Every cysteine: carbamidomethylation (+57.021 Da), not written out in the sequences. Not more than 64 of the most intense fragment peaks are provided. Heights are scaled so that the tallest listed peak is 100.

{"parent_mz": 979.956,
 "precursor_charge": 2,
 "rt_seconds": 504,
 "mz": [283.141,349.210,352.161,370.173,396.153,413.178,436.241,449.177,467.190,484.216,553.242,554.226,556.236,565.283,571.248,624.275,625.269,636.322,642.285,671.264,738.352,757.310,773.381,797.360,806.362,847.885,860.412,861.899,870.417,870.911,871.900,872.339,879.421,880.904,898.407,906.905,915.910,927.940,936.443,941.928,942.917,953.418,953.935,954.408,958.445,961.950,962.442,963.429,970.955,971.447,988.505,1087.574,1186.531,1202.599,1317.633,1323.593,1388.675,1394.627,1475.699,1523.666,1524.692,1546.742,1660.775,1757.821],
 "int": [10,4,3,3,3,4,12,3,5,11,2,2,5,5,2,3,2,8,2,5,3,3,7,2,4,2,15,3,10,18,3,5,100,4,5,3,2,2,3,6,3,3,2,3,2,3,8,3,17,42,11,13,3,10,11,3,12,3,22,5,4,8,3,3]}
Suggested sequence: SNPNASADDVKSHAESTTK (99%)
Mods: none; Monoisotopic mass: 1957.8977 Da; Share of listed intensity explained: 84%; Bond coverage: 17 of 18; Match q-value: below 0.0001; From protein: Uncharacterized protein (MXAN_2455, Q1D9J7); Taxon: Myxococcus xanthus; Observed mass: 1957.897 Da
Peak labels: 283.141 [int PNA], 349.210 [y3], 370.173 [int PNAS], 396.153 [b4-NH3], 413.178 [b4], 436.241 [y4], 467.190 [b5-NH3], 484.216 [b5], 553.242 [b6-H2O], 554.226 [b6-NH3], 556.236 [int PNASAD], 565.283 [y5], 571.248 [b6], 624.275 [b7-H2O], 636.322 [y6], 642.285 [b7], 738.352 [y14^2+], 757.310 [b8], 773.381 [y7], 860.412 [y8], 870.417 [y17-H2O^2+], 870.911 [y17-NH3^2+], 872.339 [b9], 879.421 [y17^2+], 906.905 [b18^2+], 936.443 [y18^2+], 970.955 [p-H2O^2+], 971.447 [p-NH3^2+], 988.505 [y9], 1087.574 [y10], 1186.531 [b12], 1202.599 [y11], 1317.633 [y12], 1323.593 [b13], 1388.675 [y13], 1394.627 [b14], 1475.699 [y14], 1523.666 [b15], 1546.742 [y15], 1660.775 [y16], 1757.821 [y17]

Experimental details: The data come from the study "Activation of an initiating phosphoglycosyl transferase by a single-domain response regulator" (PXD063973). Organism(s): Myxococcus xanthus DK 1622. Conditions of this sample: strain: DK1622 background; material: cells. Proteolysis was carried out with trypsin. MS instrument: Orbitrap Exploris 480 | fragmentation: HCD.